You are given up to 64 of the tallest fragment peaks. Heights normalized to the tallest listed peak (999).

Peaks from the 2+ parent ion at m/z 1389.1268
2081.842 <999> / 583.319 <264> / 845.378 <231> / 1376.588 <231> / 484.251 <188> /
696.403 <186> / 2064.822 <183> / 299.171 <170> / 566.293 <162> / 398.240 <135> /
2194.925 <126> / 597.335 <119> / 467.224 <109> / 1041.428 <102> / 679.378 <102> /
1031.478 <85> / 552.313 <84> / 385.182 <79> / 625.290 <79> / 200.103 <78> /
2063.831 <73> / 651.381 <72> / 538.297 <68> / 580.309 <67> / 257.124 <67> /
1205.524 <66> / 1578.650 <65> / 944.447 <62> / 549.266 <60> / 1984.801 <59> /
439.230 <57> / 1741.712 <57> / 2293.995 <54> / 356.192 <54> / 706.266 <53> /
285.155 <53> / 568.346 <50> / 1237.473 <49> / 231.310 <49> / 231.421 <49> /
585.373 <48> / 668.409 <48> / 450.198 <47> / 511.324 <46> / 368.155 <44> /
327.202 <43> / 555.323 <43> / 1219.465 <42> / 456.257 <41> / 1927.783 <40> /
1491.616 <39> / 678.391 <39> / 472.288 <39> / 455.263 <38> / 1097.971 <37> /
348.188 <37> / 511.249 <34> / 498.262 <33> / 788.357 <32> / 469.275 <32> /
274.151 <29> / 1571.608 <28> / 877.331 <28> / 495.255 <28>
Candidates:
  GQAQVVIPGGEYSDGNC[Propionamide]SVGYNYNSK - 90%
Mods: propionamide on C17; Calculated mass: 2776.2399 Da; Precursor mass error: -0.3 ppm; Cleavages seen: 19 of 25; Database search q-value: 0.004; Source protein: Putative outer membrane protein (PBR_0630, D8DZM3); Residues: 474-499; Species: Segatella baroniae; Observed mass: 2776.239 Da; Order taken from the database: G1-A3, G10-E11, G15-N16, N24-K26
Fragment annotation: 200.103 (int(QA)) | 257.124 (b3) | 299.171 (int(AQV)) | 327.202 (int(QVV)) | 348.188 (y3) | 368.155 (b4-NH3) | 385.182 (b4) | 398.240 (int(AQVV)) | 456.257 (a5) | 467.224 (b5-NH3) | 484.251 (b5) | 511.249 (y4) | 555.323 (a6) | 566.293 (b6-NH3) | 583.319 (b6) | 625.290 (y5) | 668.409 (a7) | 678.391 (b7-H2O) | 679.378 (b7-NH3) | 696.403 (b7) | 788.357 (y6) | 845.378 (y7) | 944.447 (y8) | 1031.478 (y9) | 1041.428 (y19++) | 1097.971 (y20++) | 1205.524 (y10) | 1376.588 (y12) | 1491.616 (y13) | 1578.650 (y14) | 1741.712 (y15) | 1927.783 (y17) | 1984.801 (y18) | 2063.831 (y19-H2O) | 2064.822 (y19-NH3) | 2081.842 (y19) | 2194.925 (y20) | 2293.995 (y21)

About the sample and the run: The sample was taken from Segatella baroniae B14. Protease for the digest: trypsin. MS/MS on Q Exactive HF, fragmentation by HCD.